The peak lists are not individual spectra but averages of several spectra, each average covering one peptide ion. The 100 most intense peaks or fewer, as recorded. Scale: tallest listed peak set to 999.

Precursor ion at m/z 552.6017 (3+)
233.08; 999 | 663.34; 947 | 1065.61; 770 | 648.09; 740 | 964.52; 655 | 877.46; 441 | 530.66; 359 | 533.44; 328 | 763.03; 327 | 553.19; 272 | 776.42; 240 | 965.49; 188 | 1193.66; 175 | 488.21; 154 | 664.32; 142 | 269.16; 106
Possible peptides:
1) METTQTSTIASKDSR, almost certain
Molecular formula: C65H114N20O28S
Protein match: Serine transporter SdaC (sdaC, P0AAD6)
Organism: Escherichia coli
Residues the ladder does not order: E2-T3, A10-R15
Matched peaks: 233.08 is a2 | 663.34 is y6 | 1065.61 is y10 | 648.09 is y12^2 | 964.52 is y9 | 877.46 is y8 | 533.44 is y10^2 | 763.03 is y14^2 | 776.42 is y7 | 965.49 is y9 isotope | 1193.66 is y11 | 488.21 is y4-NH3 or b9-H2O^2

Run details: Biological source: Escherichia coli. Fragmented by HCD. Fragment masses are of low resolution, good to about 0.5 m/z.